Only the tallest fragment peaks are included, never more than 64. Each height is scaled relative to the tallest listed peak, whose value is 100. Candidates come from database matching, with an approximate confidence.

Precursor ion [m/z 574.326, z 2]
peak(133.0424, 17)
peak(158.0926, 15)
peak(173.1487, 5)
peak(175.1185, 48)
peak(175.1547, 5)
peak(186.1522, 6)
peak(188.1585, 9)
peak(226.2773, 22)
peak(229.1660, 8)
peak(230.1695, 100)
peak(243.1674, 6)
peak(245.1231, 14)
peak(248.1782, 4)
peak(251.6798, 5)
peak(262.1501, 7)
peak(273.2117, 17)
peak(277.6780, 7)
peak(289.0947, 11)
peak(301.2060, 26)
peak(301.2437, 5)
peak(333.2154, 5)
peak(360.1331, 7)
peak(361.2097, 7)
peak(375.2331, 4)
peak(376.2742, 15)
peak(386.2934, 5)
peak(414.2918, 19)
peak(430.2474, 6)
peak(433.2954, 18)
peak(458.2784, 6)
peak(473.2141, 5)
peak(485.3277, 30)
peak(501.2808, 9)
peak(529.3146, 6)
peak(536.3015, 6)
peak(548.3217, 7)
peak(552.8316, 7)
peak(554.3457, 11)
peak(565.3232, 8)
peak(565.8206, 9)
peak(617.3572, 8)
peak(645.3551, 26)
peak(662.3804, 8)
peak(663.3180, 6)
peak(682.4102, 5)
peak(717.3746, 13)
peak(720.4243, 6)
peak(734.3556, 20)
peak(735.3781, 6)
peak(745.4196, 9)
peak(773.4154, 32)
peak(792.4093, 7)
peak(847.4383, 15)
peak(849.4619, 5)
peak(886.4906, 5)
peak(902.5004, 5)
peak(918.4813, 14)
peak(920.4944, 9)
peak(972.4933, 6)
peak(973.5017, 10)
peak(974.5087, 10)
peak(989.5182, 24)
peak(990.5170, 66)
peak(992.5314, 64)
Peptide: (+229.16)-AIAC(+57.02)QLSR
Posterior probability: 0.99
Mods: a TMT 6/10/11-plex tag on the N-terminus and carbamidomethylation on C4 | Protein: Probable arginine--tRNA ligase, mitochondrial (RARS2, Q5T160) | Residues: 8-15 | Protein's organism: Homo sapiens | Observed mass: 1146.637 Da | Order not shown by the fragments: none
Marked peaks:
immonium C(cam) 133.0424
y1-NH3 158.0926
y1 175.1185
tag ion 230.1695
y2-NH3 245.1231
y2 262.1501
a1 273.2117
b1 301.2060
internal-AC(+57.02)Q 360.1331
y3 375.2331
a2 386.2934
b2 414.2918
internal-IAC(+57.02)Q 473.2141
b3 485.3277
parent-H2O^2+ 565.3232
parent-NH3^2+ 565.8206
a4 617.3572
b4 645.3551
y5 663.3180
y6 734.3556
a5 745.4196
b5 773.4154
y7 847.4383
b6 886.4906

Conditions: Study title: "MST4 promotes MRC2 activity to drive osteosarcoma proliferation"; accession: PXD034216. Taxon: Homo sapiens. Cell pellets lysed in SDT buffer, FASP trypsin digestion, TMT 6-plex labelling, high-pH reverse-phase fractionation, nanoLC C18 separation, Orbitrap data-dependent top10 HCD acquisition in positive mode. Sample details: strain: SaOS-2; material: osteosarcoma cells; tmt mix: MST4 overexpression and empty vector control, three replicates each. Digested with trypsin. Data were collected with HCD fragmentation on Orbitrap Fusion.